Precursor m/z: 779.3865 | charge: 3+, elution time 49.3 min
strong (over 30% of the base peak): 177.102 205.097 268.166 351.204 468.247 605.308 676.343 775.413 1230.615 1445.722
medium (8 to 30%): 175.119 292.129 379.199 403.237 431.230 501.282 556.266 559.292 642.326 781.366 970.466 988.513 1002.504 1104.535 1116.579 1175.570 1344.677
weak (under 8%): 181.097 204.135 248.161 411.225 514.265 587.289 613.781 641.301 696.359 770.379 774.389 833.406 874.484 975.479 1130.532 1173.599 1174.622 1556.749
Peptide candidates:
1) GFQPGLYQTNGGGANVVAHGYTK [high]
PTMs: none; Calculated mass: 2335.1345 Da; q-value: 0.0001; Protein match: Probable aquaporin PIP1-5 (PIP1-5, Q8LAA6); Position in protein: 153-175; Organism: Arabidopsis thaliana; Measured neutral mass: 2335.138 Da; Stretches of unproven order: G1-F2, P4-Q8, G13-A14, T22-K23
Explained peaks: a2 (177.102); b2 (205.097); y2 (248.161); internal PGL (268.166); internal YQ (292.129); y7-18^2 (379.199); y3 (411.225); internal PGLY (431.230); y4 (468.247); internal PGLYQ (559.292); y5-18 (587.289); y5 (605.308); y6 (676.343); y7 (775.413); y8 (874.484); y9 (988.513); y20^2 (1002.504); y11 (1116.579); y12 (1173.599); y13 (1230.615); y14 (1344.677); y15 (1445.722); y16-17 (1556.749)

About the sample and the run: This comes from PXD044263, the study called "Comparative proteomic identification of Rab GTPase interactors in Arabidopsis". This sample is of Arabidopsis thaliana origin. Conditions of this sample: strain: Col-0; material: roots; treatment: naphthyl acetic acid; dose: 5 µM; time: 3 days after treatment (17 days growth); medium: 0.3x Murashige and Skoog, 1% sucrose, liquid; extract: anti-GFP co-immunoprecipitation of crosslinked microsomes. Peptides were generated by digestion with trypsin. Tandem mass spectra were obtained on Q Exactive.